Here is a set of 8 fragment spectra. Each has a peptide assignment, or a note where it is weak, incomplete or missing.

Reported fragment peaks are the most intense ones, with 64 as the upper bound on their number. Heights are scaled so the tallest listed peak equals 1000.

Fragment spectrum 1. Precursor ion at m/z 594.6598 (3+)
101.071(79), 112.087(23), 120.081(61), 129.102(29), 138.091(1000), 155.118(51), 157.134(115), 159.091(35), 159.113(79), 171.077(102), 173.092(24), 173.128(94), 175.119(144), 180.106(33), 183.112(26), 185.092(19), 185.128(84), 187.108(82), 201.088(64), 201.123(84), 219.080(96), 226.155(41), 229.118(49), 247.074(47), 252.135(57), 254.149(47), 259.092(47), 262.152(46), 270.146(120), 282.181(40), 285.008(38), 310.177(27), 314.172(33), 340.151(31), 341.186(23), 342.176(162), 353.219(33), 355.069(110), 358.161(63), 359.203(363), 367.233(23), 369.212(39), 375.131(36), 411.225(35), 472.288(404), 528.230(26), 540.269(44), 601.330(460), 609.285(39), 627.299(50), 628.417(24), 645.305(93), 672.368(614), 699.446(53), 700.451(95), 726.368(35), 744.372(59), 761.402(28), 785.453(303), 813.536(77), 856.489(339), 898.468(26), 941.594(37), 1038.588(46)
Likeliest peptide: unassigned

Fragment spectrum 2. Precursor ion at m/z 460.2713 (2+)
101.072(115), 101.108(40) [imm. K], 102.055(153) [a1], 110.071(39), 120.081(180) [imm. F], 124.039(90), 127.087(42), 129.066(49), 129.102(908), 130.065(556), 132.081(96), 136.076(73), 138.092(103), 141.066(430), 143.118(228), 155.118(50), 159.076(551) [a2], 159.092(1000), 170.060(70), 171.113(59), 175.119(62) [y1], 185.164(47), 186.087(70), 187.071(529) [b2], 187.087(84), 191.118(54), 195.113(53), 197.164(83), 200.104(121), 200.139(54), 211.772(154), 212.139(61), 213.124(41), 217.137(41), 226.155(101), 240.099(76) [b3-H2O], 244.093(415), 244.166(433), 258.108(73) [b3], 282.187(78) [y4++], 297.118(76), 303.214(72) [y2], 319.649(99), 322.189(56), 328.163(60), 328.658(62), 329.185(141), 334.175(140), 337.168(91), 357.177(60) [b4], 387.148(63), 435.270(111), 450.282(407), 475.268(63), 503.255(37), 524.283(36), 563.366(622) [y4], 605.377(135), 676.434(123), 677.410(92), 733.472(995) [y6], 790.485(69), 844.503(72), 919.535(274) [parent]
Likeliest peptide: EGAVFLKR [likely, 80%] or GEGLLFRK [long shot, 5%]
The evidence is split between these peptides.

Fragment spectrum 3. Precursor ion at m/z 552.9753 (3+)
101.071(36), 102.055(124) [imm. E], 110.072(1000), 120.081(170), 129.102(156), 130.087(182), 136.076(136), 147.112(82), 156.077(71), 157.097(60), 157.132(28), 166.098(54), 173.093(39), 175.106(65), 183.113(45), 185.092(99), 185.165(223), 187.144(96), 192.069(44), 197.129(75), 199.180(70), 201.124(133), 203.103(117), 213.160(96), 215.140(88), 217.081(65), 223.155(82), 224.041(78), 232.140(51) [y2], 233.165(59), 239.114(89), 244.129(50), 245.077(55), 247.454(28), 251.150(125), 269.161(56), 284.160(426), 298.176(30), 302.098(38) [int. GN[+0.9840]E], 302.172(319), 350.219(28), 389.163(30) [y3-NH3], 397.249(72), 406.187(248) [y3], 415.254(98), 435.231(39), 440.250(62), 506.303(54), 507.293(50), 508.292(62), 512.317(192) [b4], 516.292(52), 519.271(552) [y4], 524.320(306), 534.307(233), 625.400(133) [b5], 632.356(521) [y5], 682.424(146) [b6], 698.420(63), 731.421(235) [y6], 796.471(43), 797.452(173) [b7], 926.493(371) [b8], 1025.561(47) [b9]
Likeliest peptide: RLLELGN[+0.9840]EVIIC[+71.0371]GR [toss-up, 45%] or RLLEIGN[+0.9840]EVIIC[+71.0371]GR [toss-up, 45%]
The I/L forms fit the peaks equally well.

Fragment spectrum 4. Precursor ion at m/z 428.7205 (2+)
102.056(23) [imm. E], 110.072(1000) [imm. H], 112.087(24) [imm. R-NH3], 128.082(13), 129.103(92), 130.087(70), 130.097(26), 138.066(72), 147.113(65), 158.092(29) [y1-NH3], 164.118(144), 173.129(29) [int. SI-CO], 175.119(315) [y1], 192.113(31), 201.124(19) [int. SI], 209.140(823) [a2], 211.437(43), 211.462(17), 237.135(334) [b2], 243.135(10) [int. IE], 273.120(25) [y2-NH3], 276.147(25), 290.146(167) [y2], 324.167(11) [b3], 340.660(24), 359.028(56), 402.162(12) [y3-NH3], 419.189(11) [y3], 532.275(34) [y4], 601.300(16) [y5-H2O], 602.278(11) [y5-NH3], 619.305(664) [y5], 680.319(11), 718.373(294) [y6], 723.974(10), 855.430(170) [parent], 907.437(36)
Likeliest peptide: HVSIEDR via the M+1 peak [near certain, 99%]
Theoretical neutral mass: 854.4246 Da; Explained intensity: 85%; Backbone bonds with an ion: 6 of 6; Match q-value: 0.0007; Species: Bacillus subtilis

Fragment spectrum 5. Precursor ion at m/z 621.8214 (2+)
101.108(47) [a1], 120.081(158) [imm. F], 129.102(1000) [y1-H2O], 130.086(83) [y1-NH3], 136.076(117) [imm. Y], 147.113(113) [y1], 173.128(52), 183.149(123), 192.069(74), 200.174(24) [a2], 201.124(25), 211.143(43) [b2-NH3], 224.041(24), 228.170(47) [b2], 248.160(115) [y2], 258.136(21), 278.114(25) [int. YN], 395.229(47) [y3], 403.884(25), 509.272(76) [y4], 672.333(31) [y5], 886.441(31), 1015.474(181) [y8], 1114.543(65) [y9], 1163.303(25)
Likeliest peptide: KVEE[Methyl]AYNFTK [likely, 75%] or KVE[Methyl]EAYNFTK [long shot, 15%]
Same sequence; the site is what is uncertain.
Species: Bacillus subtilis

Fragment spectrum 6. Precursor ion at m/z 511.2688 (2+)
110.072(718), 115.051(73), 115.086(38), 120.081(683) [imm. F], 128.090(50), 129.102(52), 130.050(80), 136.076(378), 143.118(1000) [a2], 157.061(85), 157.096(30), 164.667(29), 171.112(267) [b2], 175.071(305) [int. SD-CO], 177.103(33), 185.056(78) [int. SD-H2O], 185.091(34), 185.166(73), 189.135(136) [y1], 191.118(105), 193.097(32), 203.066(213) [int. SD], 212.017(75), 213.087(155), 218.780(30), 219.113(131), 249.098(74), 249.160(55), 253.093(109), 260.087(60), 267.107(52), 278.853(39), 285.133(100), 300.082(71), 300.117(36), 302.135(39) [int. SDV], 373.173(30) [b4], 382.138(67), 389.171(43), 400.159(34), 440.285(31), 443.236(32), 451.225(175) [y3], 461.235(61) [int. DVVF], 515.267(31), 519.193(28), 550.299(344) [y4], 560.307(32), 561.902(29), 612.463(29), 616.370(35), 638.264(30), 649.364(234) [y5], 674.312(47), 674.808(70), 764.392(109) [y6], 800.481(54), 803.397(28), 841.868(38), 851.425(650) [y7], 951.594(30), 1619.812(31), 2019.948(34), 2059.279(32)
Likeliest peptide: GISDVVFDR[Methyl] [very likely, 85%]
Theoretical neutral mass: 1020.5240 Da; Precursor error: -0.9 ppm; Explained intensity: 55%; Backbone bonds with an ion: 6 of 8; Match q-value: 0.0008; Species: Bacillus subtilis

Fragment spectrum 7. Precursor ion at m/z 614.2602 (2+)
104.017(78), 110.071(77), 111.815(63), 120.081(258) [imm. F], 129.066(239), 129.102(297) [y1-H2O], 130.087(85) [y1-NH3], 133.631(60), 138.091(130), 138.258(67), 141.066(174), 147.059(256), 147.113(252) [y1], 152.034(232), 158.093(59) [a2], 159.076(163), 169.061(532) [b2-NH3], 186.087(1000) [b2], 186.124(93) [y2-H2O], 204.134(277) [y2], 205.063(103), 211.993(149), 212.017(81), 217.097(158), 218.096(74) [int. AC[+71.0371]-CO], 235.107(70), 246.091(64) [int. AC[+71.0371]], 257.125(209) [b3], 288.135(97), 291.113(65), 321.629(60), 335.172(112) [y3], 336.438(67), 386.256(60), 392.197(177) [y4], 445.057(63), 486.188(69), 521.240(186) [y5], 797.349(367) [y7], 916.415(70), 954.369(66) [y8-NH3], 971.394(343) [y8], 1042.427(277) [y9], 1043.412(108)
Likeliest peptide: GQAC[+71.0371]FEEGMGK [very likely, 90%]
Species: Bacillus subtilis

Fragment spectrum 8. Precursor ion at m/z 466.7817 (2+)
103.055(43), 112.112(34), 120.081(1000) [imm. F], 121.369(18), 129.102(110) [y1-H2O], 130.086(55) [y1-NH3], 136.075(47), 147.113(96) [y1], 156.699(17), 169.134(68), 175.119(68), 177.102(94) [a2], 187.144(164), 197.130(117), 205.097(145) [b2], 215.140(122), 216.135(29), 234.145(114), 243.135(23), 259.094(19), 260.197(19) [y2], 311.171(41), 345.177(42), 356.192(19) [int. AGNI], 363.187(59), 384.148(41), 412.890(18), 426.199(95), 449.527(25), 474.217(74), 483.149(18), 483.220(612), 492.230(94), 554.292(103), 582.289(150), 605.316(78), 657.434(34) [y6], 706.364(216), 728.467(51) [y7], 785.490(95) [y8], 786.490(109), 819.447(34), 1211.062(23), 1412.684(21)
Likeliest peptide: FGAGNILLK [very likely, 90%]
Theoretical neutral mass: 931.5491 Da; Precursor error: -0.3 ppm; Explained intensity: 39%; Backbone bonds with an ion: 5 of 8; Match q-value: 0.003; Species: Bacillus subtilis

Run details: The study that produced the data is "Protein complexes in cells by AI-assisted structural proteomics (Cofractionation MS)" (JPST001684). Organism(s): Bacillus subtilis subsp. subtilis str. 168. For digestion, trypsin was used. Data acquired on Q Exactive.